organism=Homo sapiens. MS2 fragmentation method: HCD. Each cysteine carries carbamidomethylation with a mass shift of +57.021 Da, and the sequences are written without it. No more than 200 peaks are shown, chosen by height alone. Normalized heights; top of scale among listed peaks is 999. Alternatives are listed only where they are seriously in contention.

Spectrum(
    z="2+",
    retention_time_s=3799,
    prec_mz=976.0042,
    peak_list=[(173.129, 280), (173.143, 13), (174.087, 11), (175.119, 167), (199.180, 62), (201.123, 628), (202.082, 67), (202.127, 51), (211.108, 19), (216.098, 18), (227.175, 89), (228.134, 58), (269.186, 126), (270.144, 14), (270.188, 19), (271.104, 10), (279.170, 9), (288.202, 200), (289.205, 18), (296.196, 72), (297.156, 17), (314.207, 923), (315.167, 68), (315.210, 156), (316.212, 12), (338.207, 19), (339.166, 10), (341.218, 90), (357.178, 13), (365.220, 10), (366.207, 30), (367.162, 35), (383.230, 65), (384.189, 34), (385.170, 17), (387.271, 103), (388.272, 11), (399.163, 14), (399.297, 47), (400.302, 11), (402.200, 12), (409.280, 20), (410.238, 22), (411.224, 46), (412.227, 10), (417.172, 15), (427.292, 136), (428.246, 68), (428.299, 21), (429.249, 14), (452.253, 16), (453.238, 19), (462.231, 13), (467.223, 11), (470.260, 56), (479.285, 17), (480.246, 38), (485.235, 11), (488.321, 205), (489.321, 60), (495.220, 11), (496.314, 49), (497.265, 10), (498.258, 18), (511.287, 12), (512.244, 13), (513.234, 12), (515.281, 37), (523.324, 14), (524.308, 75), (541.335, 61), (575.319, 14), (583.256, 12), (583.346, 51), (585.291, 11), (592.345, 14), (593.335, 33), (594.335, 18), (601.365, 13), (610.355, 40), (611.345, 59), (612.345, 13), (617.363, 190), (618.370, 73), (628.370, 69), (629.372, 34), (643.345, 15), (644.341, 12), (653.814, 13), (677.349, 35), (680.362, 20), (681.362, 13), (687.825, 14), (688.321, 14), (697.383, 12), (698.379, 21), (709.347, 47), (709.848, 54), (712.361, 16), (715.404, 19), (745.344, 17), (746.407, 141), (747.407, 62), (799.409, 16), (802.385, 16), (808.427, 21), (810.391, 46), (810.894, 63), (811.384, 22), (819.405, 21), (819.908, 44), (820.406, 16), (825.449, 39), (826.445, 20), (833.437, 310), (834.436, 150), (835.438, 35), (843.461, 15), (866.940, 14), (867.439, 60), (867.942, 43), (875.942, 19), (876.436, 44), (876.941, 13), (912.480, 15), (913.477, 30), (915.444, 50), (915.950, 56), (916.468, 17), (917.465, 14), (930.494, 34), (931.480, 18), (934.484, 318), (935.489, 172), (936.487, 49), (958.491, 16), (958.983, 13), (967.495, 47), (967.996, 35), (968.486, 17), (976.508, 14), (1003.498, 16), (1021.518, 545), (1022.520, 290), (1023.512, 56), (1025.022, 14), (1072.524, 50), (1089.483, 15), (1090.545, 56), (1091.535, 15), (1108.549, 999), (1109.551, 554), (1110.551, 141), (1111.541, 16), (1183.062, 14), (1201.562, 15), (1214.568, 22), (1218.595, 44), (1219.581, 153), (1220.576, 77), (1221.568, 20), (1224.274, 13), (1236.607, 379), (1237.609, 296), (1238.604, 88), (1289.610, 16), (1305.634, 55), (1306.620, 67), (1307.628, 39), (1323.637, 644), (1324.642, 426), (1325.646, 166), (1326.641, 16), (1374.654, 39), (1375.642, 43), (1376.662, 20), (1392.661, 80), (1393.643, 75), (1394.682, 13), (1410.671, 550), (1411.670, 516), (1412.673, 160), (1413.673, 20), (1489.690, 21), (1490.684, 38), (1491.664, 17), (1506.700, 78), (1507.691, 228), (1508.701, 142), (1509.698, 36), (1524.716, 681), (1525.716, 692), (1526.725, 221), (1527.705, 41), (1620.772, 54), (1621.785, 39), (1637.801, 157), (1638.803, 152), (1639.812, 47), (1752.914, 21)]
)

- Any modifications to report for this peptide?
  No, none to report.

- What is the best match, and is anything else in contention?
  SLLLNSSQSSTSEETVLR (confidence 99%)

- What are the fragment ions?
  173.129 -> a2, 174.087 -> int. NS-CO, 175.119 -> y1, 199.180 -> int. LL-CO, 201.123 -> b2, 202.082 -> int. NS, 202.127 -> b2 M+1, 216.098 -> int. SQ, 227.175 -> int. LL, 228.134 -> int. LN, 288.202 -> y2, 289.205 -> y2 M+1, 296.196 -> b3-H2O, 297.156 -> int. LNS-H2O, 314.207 -> b3, 315.167 -> int. LNS, 315.210 -> b3 M+1, 316.212 -> b3 M+2, 341.218 -> int. LLN, 387.271 -> y3, 388.272 -> y3 M+1, 399.297 -> a4, 400.302 -> a4 M+1, 402.200 -> int. LNSS, 409.280 -> b4-H2O, 417.172 -> int. NSSQ, 427.292 -> b4, 428.299 -> b4 M+1, 488.321 -> y4, 489.321 -> y4 M+1, 523.324 -> b5-H2O, 524.308 -> b5-NH3, 541.335 -> b5, 610.355 -> b6-H2O, 611.345 -> b6-NH3, 612.345 -> b6-NH3 M+1, 617.363 -> y5, 618.370 -> y5 M+1, 628.370 -> b6, 629.372 -> b6 M+1, 653.814 -> y12-NH3 2+, 697.383 -> b7-H2O, 698.379 -> b7-NH3, 715.404 -> b7, 746.407 -> y6, 747.407 -> y6 M+1, 810.391 -> y15-H2O 2+, 810.894 -> y15-NH3 2+, 819.405 -> y15 2+, 825.449 -> b8-H2O, 826.445 -> b8-H2O M+1, 833.437 -> y7, 834.436 -> y7 M+1, 835.438 -> y7 M+2, 843.461 -> b8, 866.940 -> y16-H2O 2+, 867.439 -> y16-NH3 2+, 867.942 -> y16-NH3 2+ M+1, 875.942 -> y16 2+, 912.480 -> b9-H2O, 916.468 -> y8-H2O, 917.465 -> y8-H2O M+1, 930.494 -> b9, 934.484 -> y8, 935.489 -> y8 M+1, 936.487 -> y8 M+2, 967.495 -> precursor-NH3 2+, 967.996 -> precursor-NH3 2+ M+1, 1003.498 -> y9-H2O, 1021.518 -> y9, 1022.520 -> y9 M+1, 1090.545 -> y10-H2O, 1108.549 -> y10, 1109.551 -> y10 M+1, 1110.551 -> y10 M+2, 1218.595 -> y11-H2O, 1219.581 -> y11-NH3, 1220.576 -> y11-NH3 M+1, 1221.568 -> y11-NH3 M+2, 1236.607 -> y11, 1237.609 -> y11 M+1, 1238.604 -> y11 M+2, 1305.634 -> y12-H2O, 1306.620 -> y12-NH3, 1307.628 -> y12-NH3 M+1, 1323.637 -> y12, 1324.642 -> y12 M+1, 1325.646 -> y12 M+2, 1326.641 -> y12 M+3, 1392.661 -> y13-H2O, 1393.643 -> y13-NH3, 1410.671 -> y13, 1411.670 -> y13 M+1, 1412.673 -> y13 M+2, 1413.673 -> y13 M+3, 1506.700 -> y14-H2O, 1507.691 -> y14-NH3, 1508.701 -> y14-NH3 M+1, 1509.698 -> y14-NH3 M+2, 1524.716 -> y14, 1525.716 -> y14 M+1, 1526.725 -> y14 M+2, 1620.772 -> y15-NH3, 1621.785 -> y15-NH3 M+1, 1637.801 -> y15, 1638.803 -> y15 M+1, 1639.812 -> y15 M+2